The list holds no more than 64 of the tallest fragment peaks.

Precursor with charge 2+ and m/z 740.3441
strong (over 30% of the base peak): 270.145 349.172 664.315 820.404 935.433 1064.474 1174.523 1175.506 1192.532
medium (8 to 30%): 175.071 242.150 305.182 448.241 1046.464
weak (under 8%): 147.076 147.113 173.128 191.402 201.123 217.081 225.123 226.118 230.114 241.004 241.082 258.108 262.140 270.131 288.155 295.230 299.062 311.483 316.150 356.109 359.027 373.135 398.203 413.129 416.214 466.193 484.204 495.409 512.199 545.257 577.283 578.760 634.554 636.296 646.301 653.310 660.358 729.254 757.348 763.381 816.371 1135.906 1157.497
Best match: SSIQEDGVSEVSDK, 99%
Elemental formula: C59H98N16O28 | Mass error: +0.0 ppm | Explained intensity: 91% | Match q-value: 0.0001 | Source protein: tRNA methyltransferase 10 homolog C (Trmt10c, Q3UFY8) | Position in protein: 68-81 | Neutral mass: 1478.674 Da
Peak labels: a2 at 147.076, y1 at 147.113, internal SI-CO at 173.128, b2 at 175.071, internal SI at 201.123, internal SE at 217.081, internal QE-CO at 230.114, internal IQ at 242.150, internal QE at 258.108, y2 at 262.140, b3-H2O at 270.145, b3 at 288.155, internal VSE at 316.150, y3 at 349.172, internal QED at 373.135, b4-H2O at 398.203, b4 at 416.214, y4 at 448.241, b5 at 545.257, y5 at 577.283, y6-H2O at 646.301, y12++ at 653.310, y6 at 664.315, y7 at 763.381, b8 at 816.371, y8 at 820.404, y9 at 935.433, y10-H2O at 1046.464, y10 at 1064.474, y11-H2O at 1174.523, y11-NH3 at 1175.506, y11 at 1192.532

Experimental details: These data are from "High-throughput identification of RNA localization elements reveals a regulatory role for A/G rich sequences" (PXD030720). Biological source: Mus musculus. Sample details: material: RNA pull-down eluate from differentiated neuronal cell lysate; extract: desthiobiotinylated RNA affinity purification. Protein digestion was performed with trypsin. The mass spectrometer used for acquisition was Q Exactive HF. Charge deconvolution was applied to those fragments whose charge was readable.